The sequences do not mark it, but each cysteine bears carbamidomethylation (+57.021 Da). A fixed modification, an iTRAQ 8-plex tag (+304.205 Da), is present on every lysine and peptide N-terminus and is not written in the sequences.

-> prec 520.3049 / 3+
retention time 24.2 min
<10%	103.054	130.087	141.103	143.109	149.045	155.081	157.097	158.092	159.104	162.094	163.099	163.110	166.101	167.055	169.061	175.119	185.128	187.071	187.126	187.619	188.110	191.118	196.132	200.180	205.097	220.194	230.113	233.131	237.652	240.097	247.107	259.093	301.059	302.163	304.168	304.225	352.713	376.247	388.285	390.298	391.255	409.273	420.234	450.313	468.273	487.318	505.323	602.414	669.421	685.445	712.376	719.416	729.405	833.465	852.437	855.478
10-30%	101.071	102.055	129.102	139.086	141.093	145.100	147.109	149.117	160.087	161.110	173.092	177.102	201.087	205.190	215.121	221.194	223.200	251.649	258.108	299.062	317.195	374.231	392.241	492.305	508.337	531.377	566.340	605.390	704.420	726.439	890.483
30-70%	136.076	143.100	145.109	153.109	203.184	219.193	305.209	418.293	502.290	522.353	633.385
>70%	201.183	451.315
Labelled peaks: 101.07: imm. Q; 102.06: imm. E; 240.10: int(AEG-H2O); 258.11: int(AEG); 305.21: cleaved tag; 392.24: b1; 451.32: y1; 492.31: a2; 502.29: b2-H2O; 505.32: y2-NH3; 522.35: y2; 605.39: a3; 633.39: b3; 669.42: y3; 704.42: b4; 726.44: y4; 833.47: b5; 855.48: y5; 890.48: b6
Peptide call: SQIAEGFAK (0.99)
Formula: C56[13C]14H115N17[15N]2O20
Calculated monoisotopic mass: 1557.8976 Da
Matched intensity: 30%
Bond coverage: 7 of 8
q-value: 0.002
Neutral mass: 1557.893 Da
Order not shown by the fragments: Q2-I3

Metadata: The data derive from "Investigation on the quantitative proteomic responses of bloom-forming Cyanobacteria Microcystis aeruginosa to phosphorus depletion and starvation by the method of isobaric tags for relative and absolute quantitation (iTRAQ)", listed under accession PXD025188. Sample origin: Microcystis aeruginosa. Sample details: strain: FACHB-905; material: cells; medium: BG-11 with varied phosphorus; time: 7 days; mixed conditions: phosphorus 5.4 mg/L (2 replicates), 0.054 mg/L (3 replicates), 0 mg/L (3 replicates); fraction: SCX fraction 7. Proteolysis was carried out with trypsin. The measurements used Q Exactive HF as the mass spectrometer and HCD for fragmentation.